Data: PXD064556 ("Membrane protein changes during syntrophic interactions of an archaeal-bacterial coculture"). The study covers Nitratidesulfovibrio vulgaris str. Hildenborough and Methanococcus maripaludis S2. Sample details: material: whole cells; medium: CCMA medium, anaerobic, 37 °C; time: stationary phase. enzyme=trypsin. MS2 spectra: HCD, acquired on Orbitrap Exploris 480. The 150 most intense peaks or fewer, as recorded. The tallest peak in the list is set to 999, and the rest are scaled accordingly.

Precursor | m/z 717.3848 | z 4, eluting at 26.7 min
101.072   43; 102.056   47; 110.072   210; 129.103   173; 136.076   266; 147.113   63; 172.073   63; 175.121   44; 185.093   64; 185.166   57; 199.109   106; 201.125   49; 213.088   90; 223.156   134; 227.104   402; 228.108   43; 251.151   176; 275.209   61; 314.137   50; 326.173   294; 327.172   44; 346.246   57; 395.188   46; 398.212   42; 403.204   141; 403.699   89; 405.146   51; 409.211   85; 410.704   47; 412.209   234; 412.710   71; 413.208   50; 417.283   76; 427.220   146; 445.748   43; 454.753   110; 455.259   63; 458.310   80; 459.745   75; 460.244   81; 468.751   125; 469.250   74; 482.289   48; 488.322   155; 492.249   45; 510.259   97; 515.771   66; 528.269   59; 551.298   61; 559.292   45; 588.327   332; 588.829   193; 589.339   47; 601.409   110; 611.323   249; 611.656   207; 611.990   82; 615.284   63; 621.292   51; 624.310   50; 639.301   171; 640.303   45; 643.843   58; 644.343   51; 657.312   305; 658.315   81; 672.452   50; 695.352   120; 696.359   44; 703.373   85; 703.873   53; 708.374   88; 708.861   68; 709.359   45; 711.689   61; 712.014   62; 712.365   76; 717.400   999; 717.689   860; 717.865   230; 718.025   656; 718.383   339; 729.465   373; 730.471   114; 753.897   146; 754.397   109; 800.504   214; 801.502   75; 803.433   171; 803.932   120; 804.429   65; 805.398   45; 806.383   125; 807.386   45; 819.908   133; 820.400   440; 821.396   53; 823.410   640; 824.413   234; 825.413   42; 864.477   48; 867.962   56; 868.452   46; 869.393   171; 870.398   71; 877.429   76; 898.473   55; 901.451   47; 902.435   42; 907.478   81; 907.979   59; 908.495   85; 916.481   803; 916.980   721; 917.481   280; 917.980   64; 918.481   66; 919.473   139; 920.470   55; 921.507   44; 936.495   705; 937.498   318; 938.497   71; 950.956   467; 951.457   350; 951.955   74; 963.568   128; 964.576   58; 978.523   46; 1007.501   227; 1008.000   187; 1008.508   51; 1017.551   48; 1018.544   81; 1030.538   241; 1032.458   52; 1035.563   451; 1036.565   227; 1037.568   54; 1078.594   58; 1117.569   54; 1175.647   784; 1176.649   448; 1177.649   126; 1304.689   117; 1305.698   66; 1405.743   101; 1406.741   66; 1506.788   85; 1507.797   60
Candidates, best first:
* NGTITHAQIVPEVTTEPDYAGAIAAAKK: very high
Chemical formula: C126H204N34O42
Theoretical neutral mass: 2865.4872 Da
Mass error: +8.0 ppm
Cleavages seen: 22 of 27
From protein: Thiol peroxidase (tpX, Q72CQ5)
Residues: 143-170
Observed mass: 2865.510 Da
Fragment assignments: y1 +K 147.113; y2 +K 275.209; y3 +A 346.246; y4 +A 417.283; y5 +A 488.322; y6 +I 601.409; y8 +GA 729.465; y9 +A 800.504; y10 +Y 963.568; y10++ 482.289; y11 +D 1078.594; y12 +P 1175.647; y12++ 588.327; y13 +E 1304.689; y14 +T 1405.743; y14++ 703.373; y15 +T 1506.788; y15++ 753.897; y16++ +V 803.433; y17++ +E 867.962; y18++ +P 916.481; y18+++ 611.323; b2 +NG 172.073; b6 624.310; b7 +A 695.352; b8 +Q 823.410; b8++ 412.209; b9 +I 936.495; b9++ 468.751; b10 +V 1035.563; b27+++ 907.478; y1-H2O 129.103; y13-H2O++ 643.843; b8-H2O 805.398; b8-NH3 806.383; b8-H2O++ 403.204; b8-NH3++ 403.699; b9-NH3 919.473; b9-H2O++ 459.745; b10-H2O 1017.551; b10-NH3 1018.544; a9 908.495; int(PD-CO) 185.093; int(PE-CO) 199.109; int(VT) 201.125; int(PD) 213.088; int(PE) 227.104; int(VPE) 326.173; int(PEVT) 427.220; int(PEVTT) 528.269; int(PEVTTE) 657.312; Imm-Q 101.072; Imm-E 102.056; Imm-H 110.072; Imm-Y 136.076; int(PE) M+1 228.108; b8++ M+1 412.710; b8++ M+2 413.208; b9-H2O++ M+1 460.244; b9++ M+1 469.250; y12++ M+1 588.829; y18+++ M+1 611.656; y18+++ M+2 611.990; y13-H2O++ M+1 644.343; int(PEVTTE) M+1 658.315; b7 M+1 696.359; y14++ M+1 703.873; y8 M+1 730.471; y15++ M+1 754.397; y9 M+1 801.502; y16++ M+1 803.932; y16++ M+2 804.429; b8-NH3 M+1 807.386; b8 M+1 824.413; b8 M+2 825.413; y18++ M+1 916.980; y18++ M+2 917.481; y18++ M+3 917.980; b9-NH3 M+1 920.470; b9 M+1 937.498; b9 M+2 938.497; y10 M+1 964.576; b10 M+1 1036.565; b10 M+2 1037.568; y12 M+1 1176.649; y12 M+2 1177.649; y13 M+1 1305.698; y14 M+1 1406.741; y15 M+1 1507.797